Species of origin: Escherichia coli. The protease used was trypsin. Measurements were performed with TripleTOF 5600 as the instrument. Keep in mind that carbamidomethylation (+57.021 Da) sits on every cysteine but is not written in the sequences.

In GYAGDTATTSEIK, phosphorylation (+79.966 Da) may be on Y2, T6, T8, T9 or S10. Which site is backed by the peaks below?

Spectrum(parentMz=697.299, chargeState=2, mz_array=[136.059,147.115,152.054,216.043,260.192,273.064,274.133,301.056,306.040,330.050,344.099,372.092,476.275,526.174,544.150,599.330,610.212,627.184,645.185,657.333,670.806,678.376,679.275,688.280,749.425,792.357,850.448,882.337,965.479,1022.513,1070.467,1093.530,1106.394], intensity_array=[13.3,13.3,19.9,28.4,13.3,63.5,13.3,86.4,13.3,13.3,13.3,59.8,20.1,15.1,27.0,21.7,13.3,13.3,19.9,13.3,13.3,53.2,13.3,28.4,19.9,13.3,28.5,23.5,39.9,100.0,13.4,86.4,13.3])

The modification resides on Y2; written in full, GY[Phospho]AGDTATTSEIK. Compatible with b2 at 301.056, y10 at 1022.513 and y11 at 1093.530: Y2. Not compatible: T6. A modification at Y2 accounts for b2 at 301.056, y10 at 1022.513 and y11 at 1093.530, whereas one at T8 does not. Localization to Y2 is in line with b2 at 301.056, y10 at 1022.513 and y11 at 1093.530; localization to T9 is not.

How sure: 0.99
Identified fragments: y1 147.115, imm(Y(ph)) 216.043, y2 260.192, a2 273.064, b2 301.056, a3 344.099, b3 372.092, y4 476.275, b5 544.150, b6-H2O 627.184, b6 645.185, y6 678.376, prec-H2O²⁺ 688.280, y8 850.448, y9 965.479, y10 1022.513, y11 1093.530